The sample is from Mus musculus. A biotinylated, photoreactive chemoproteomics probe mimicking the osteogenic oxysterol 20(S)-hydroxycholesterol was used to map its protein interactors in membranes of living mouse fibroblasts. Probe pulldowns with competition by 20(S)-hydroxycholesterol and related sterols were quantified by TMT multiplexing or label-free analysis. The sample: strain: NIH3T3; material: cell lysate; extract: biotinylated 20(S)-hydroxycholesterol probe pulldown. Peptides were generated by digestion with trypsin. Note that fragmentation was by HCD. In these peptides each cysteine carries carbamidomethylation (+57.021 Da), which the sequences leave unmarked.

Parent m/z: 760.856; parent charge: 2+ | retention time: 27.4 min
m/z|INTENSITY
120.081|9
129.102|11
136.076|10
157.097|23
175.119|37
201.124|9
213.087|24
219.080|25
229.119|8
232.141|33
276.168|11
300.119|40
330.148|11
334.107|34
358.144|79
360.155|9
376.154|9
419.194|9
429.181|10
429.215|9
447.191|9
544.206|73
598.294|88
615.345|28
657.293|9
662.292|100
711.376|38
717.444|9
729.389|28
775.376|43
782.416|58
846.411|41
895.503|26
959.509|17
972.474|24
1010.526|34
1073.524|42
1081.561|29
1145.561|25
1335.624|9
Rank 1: EVM[Oxidation]ADLALPM[Oxidation]ADGR (prob. 99%)
Monoisotopic mass: 1519.7011 Da
Explained intensity: 73%
Bonds covered: 8 of 13
Protein's organism: Mus musculus
Neutral mass: 1519.697 Da
Peak assignments: 175.119 [y1], 201.124 [a2], 219.080 [M[Oxidation]A internal], 229.119 [b2], 232.141 [y2], 334.107 [M[Oxidation]AD internal], 358.144 [b3-H2O], 376.154 [b3], 419.194 [a4], 429.181 [b4-H2O], 429.215 [ALPM[Oxidation] internal], 447.191 [b4], 544.206 [b5-H2O], 598.294 [y6-CH4SO], 657.293 [b6-H2O], 662.292 [y6], 711.376 [y7-CH4SO], 775.376 [y7], 782.416 [y8-CH4SO], 846.411 [y8], 895.503 [y9-CH4SO], 1010.526 [y10-CH4SO], 1081.561 [y11-CH4SO], 1145.561 [y11]